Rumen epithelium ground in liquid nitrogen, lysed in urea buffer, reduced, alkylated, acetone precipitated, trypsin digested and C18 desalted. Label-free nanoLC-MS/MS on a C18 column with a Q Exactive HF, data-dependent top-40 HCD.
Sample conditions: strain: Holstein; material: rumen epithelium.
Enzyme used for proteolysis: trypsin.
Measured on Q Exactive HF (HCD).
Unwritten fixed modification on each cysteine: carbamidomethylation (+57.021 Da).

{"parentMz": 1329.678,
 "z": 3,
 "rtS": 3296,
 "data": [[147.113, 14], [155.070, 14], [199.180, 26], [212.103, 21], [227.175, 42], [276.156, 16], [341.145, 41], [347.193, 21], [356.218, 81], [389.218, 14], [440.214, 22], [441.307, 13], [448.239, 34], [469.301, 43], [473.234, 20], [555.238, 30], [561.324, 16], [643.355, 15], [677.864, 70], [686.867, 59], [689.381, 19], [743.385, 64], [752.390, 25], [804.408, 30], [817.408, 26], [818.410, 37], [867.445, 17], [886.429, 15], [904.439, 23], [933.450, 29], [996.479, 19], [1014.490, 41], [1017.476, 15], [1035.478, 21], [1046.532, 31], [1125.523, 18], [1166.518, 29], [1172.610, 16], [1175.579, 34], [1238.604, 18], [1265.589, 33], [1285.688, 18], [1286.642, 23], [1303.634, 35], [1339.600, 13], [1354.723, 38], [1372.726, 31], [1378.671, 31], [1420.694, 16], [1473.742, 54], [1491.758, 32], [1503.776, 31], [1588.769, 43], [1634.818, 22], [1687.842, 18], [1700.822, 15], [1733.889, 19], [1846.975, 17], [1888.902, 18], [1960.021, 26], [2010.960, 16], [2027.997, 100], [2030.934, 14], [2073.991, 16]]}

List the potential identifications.
ILEIPYKGEELSMMVLLPNEVDGLQELEDQLTAEK
Match confidence: 99%
Other contenders: nothing close

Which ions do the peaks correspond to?
y1+ 147.11
y2+ 276.16
y3+ 347.19
y4+ 448.24
y5+ 561.32
y6+ 689.38
y7+ 804.41
y8+ 933.45
y9+ 1046.53
y10+ 1175.58
y11+ 1303.63
y13+ 1473.74
y14+ 1588.77
y15+ 1687.84
y18++ 1014.49
b2+ 227.18
b3+ 356.22
b4+ 469.30
b10+ 1172.61
b11++ 643.36
b12+ 1372.73
b12++ 686.87
b13+ 1503.78
b13++ 752.39
b14+ 1634.82
b15+ 1733.89
b15++ 867.45
b16+ 1846.98
y18-NH3+ 2010.96
b12-H2O+ 1354.72
b12-H2O++ 677.86
b13-H2O++ 743.39
a2+ 199.18
a4+ 441.31
internal PN 212.10
internal PNE 341.15
internal PYK 389.22
internal PNEV 440.21
internal PNEVD 555.24

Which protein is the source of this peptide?
Serpin domain-containing protein (LOC107131803, A0A3Q1LMW6), residues 231 to 265 (shared; other genes: 3).

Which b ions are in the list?
b2, b3, b4, b10, b11, b12, b13, b14, b15 and b16.